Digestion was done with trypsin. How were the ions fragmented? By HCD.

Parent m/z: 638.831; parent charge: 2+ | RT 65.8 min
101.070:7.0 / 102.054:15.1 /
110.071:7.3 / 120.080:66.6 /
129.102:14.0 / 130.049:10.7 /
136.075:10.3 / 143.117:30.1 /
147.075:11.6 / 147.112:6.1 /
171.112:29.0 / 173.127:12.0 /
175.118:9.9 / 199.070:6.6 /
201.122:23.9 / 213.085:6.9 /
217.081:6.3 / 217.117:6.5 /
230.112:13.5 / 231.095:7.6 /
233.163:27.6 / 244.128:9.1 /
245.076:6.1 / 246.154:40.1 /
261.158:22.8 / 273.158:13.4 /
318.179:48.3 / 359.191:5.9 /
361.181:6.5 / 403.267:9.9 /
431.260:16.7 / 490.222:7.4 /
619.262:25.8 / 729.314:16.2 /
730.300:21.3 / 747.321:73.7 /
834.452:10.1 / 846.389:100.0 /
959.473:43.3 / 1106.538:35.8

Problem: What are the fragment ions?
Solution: y7 (846.39) | y6 (747.32) | immonium F (120.08) | b3 (318.18) | y8 (959.47) | y2 (246.15) | y9 (1106.54) | a2 (143.12) | b2 (171.11) | int FL-28 (233.16) | y5 (619.26) | int FL (261.16) | y6-17 (730.30) | b4 (431.26) | y6-18 (729.31) | immonium E (102.05) | y1 (175.12) | a4 (403.27) | y4 (490.22) | immonium Q (101.07) | y3 (361.18) | int ED-28 (217.08) | int ED (245.08)

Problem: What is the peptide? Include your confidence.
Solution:
1. AVFLVQEEDAR: 0.99

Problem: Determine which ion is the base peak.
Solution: At m/z 846.389 the ion is y7, which denotes the last 7 residues (VQEEDAR), charge 1+.

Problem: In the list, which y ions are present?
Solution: y1, y2, y3, y4, y5, y6, y7, y8 and y9.